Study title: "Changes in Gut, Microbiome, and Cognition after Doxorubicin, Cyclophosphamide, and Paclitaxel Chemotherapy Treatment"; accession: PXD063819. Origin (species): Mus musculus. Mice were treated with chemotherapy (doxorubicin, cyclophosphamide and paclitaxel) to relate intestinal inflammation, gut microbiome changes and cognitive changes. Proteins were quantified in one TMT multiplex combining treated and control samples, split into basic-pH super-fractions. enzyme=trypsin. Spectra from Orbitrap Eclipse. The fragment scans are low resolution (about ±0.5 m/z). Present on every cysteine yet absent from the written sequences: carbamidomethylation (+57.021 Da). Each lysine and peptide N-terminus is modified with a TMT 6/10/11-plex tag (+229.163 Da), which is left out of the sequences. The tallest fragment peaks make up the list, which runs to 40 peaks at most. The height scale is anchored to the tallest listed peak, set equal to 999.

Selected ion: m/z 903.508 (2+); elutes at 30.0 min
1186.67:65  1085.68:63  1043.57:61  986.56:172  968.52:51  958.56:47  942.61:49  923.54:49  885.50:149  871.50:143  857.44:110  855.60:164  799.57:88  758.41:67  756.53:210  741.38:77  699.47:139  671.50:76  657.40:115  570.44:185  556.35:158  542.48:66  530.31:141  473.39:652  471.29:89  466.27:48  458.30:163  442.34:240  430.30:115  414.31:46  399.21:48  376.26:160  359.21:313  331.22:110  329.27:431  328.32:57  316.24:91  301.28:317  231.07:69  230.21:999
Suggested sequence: VLQEGETVTM(+15.99)PK
Match probability: 99%
PTMs: oxidation on M10
Formula: C73[13C]8H138N16[15N]2O25S
Bond coverage: 11 of 11
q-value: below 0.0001
Taxon: Mus musculus
Order taken from the database: none
Peak identities:
  376.26 y1
  473.39 y2
  329.27 b1
  442.34 b2
  570.44 b3
  699.47 b4
  756.53 b5
  885.50 b6
  986.56 b7
  1085.68 b8
  1186.67 b9
  359.21 y1-17
  968.52 b7-18
  301.28 a1
  414.31 a2
  542.48 a3
  671.50 a4
  958.56 a7